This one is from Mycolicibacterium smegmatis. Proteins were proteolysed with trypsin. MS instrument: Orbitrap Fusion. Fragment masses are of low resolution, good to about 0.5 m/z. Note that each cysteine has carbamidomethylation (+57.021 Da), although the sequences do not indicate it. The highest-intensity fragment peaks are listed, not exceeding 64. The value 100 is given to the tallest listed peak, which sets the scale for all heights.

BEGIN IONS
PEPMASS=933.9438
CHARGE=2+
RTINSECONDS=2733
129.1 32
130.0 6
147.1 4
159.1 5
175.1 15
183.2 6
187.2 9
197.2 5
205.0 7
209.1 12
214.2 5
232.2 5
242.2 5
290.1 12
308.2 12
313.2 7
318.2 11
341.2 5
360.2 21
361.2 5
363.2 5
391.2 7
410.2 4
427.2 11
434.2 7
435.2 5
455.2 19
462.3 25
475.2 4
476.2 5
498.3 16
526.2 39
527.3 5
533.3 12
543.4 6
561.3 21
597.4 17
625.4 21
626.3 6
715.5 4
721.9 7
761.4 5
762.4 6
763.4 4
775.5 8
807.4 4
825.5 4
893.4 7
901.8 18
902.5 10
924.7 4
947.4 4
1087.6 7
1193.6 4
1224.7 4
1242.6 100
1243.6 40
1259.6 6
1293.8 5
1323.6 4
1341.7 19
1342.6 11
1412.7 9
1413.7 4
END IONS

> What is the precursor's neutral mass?
The m/z less the proton mass (1.00728), all multiplied by 2, is 1865.873 Da.

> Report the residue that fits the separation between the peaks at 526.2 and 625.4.
They sit 99.2 apart, and that matches valine (V) (residue mass 99.1).

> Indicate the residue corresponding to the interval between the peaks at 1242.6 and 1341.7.
The gap amounts to 99.1; the matching residue is valine (V) at residue mass 99.1.

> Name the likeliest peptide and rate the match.
M[Oxidation]GLHAVPTTSAFYDNAR, probability 99%

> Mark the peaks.
- y1, 175.1
- b2-H2O, 187.2
- b2, 205.0
- a3, 290.1
- b3, 318.2
- y3, 360.2
- y3 isotope, 361.2
- a4, 427.2
- b4, 455.2
- y4, 475.2
- a5, 498.3
- b5, 526.2
- b5 isotope, 527.3
- a6, 597.4
- b6, 625.4
- b6 isotope, 626.3
- y14++, 775.5
- y11-H2O, 1224.7
- y11, 1242.6
- y11 isotope, 1243.6
- y12-H2O, 1323.6
- y12, 1341.7
- y12 isotope, 1342.6
- y13, 1412.7
- y13 isotope, 1413.7

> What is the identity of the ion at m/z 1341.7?
The signal at m/z 1341.7 corresponds to y12, namely the last 12 residues (VPTTSAFYDNAR), charge 1+.

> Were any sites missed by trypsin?
None.

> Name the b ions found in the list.
b2, b3, b4, b5 and b6.

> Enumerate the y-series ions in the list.
y1, y3, y4, y11, y12, y13 and y14.